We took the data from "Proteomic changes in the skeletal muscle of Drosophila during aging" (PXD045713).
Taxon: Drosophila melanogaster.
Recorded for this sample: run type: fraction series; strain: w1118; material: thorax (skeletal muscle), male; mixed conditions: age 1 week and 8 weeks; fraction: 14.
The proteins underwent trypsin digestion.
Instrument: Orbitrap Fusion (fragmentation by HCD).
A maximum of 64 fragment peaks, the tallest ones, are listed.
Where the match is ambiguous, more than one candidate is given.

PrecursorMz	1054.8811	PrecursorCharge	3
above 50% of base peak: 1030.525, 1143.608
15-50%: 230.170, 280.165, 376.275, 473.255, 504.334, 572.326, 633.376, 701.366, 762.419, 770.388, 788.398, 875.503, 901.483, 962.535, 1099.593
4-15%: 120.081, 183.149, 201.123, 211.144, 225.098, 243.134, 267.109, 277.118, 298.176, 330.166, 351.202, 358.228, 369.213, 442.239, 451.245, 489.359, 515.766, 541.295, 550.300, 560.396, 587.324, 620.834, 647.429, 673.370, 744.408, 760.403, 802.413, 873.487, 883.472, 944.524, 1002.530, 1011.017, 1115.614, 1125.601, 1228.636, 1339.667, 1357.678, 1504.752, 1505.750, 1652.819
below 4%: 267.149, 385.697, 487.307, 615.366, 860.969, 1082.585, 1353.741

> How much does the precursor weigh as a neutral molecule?
It is 3161.621 Da, since (m/z − 1.00728) × 3 gives that value.

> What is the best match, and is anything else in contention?
(+229.16)-QDVESIELPLSAFFEEHSLEEQK(+229.16)
How sure: 99%

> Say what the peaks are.
376.275 y1; 504.334 y2; 633.376 y3; 762.419 y4; 875.503 y5; 962.535 y6; 1099.593 y7; 550.300 y7^2; 1228.636 y8; 1357.678 y9; 1504.752 y10; 358.228 b1; 473.255 b2; 572.326 b3; 701.366 b4; 788.398 b5; 901.483 b6; 1030.525 b7; 1143.608 b8; 1353.741 b10; 487.307 y2-NH3; 615.366 y3-H2O; 744.408 y4-H2O; 944.524 y6-H2O; 541.295 y7-H2O^2; 1339.667 y9-H2O; 770.388 b5-H2O; 883.472 b6-H2O; 1125.601 b8-H2O; 673.370 a4; 760.403 a5; 873.487 a6; 1002.530 a7; 1115.614 a8; 183.149 int LP-CO; 201.123 int SI; 211.144 int LP; 225.098 int HS; 243.134 int IE; 267.109 int EH; 277.118 int FE; 280.165 int PLS-H2O; 298.176 int PLS; 330.166 int ESI; 369.213 int PLSA; 120.081 imm(F); 230.170 tag ion; 1505.750 y10 isotope

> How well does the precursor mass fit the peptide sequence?
That is an error of +1.3 ppm, since the calculated m/z is 1054.8798.

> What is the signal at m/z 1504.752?
For m/z 1504.752, the assignment is y10: the last 10 residues (FEEHSLEEQK), charge 1+.

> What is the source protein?
Intermembrane lipid transfer protein Vps13 (Vps13, A1Z713), residues 2882 to 2904.